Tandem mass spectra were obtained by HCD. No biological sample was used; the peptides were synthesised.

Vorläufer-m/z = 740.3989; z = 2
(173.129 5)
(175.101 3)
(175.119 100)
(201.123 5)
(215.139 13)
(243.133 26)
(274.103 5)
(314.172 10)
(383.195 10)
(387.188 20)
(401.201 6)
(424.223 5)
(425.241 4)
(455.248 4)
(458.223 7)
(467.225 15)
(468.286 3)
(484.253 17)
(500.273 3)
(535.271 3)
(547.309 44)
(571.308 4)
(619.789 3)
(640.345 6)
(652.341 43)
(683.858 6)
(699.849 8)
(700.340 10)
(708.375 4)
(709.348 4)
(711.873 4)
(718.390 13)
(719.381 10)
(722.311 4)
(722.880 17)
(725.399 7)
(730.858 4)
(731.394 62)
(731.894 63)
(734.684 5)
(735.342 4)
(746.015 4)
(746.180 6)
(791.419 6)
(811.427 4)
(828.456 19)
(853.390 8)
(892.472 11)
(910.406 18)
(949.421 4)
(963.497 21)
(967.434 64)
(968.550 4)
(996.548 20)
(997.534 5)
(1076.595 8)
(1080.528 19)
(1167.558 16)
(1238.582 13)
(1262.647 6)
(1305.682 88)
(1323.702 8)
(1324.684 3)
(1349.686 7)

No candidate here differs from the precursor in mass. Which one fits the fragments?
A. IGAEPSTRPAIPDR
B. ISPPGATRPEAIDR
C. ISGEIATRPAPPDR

Selected: C, ISGEIATRPAPPDR. In terms of matched b and y ions, the counts are 5 for A, 5 for B and 14 for C.

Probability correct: 0.99
Ion assignments:
173.13 → a2
175.12 → y1
201.12 → b2
215.14 → internal EI-CO
243.13 → internal EI
274.10 → internal SGE
314.17 → internal EIA
387.19 → b4
455.25 → y8++
467.23 → y4-NH3
484.25 → y4
500.27 → b5
547.31 → b11++
571.31 → b6
640.35 → y12++
652.34 → y6
683.86 → y13++
731.39 → p-H2O++
731.89 → p-NH3++
791.42 → y7-NH3
811.43 → b8-NH3
828.46 → b8
892.47 → y8-NH3
963.50 → y9-NH3
968.55 → a10
996.55 → b10
1076.60 → y10-NH3
1262.65 → y12-NH3
1305.68 → b13
1349.69 → y13-NH3